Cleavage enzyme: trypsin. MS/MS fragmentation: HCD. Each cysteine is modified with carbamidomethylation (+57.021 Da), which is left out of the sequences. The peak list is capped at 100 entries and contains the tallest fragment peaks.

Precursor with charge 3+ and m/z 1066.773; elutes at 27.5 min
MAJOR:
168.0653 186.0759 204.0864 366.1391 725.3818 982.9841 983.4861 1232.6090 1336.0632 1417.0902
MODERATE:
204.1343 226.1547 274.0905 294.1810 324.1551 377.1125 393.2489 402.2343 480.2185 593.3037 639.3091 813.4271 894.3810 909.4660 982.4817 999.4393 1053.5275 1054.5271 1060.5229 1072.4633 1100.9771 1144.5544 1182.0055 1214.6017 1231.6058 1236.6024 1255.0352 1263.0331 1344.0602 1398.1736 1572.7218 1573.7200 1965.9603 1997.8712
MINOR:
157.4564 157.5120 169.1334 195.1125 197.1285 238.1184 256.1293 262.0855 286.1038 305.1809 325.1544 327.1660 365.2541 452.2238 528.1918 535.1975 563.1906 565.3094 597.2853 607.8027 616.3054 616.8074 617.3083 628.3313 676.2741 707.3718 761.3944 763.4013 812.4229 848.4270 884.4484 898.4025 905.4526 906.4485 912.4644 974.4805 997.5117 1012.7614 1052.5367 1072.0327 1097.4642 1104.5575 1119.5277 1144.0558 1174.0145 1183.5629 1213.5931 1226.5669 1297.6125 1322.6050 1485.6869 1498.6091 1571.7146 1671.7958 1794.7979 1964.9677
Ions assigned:
| m/z | ion |
|---|---|
| 894.3810 | y(8) |
| 1119.5277 | y(10) +PK |
| 1232.6090 | y(11) +L |
| 616.8074 | y(11)++ |
| 262.0855 | b(2) +TC |
| 377.1125 | b(3) +D |
| 563.1906 | b(4) +W |
| 676.2741 | b(5) +L |
| 1214.6017 | y(11)-H2O |
| 607.8027 | y(11)-H2O++ |
| 535.1975 | a(4) |
| 168.0653 | ox HexNAc-2H2O |
| 186.0759 | ox HexNAc-H2O |
| 204.0864 | ox HexNAc |
| 366.1391 | ox HexHexNAc |
| 528.1918 | ox Hex2HexNAc |
| 999.4393 | Y1++ |
| 1072.4633 | Y1+Fuc++ |
| 1100.9771 | Y2++ |
| 1174.0145 | Y2+Fuc++ |
| 1182.0055 | Y3++ |
| 1263.0331 | Y4++ |
| 1344.0602 | Y5++ |
| 1794.7979 | Y0 |
| 1997.8712 | Y1 |
| 226.1547 | int(PK) |
| 617.3083 | y(11)++ isotope |
Call: TCDWLPKPN(+1403.51)MSASCK
Match confidence: 0.90
Alternative assignments: none found
Formula: C129H208N24O63S3
Theoretical neutral mass: 3197.2972 Da
Bond coverage: 5 of 14
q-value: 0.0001
Observed mass: 3197.297 Da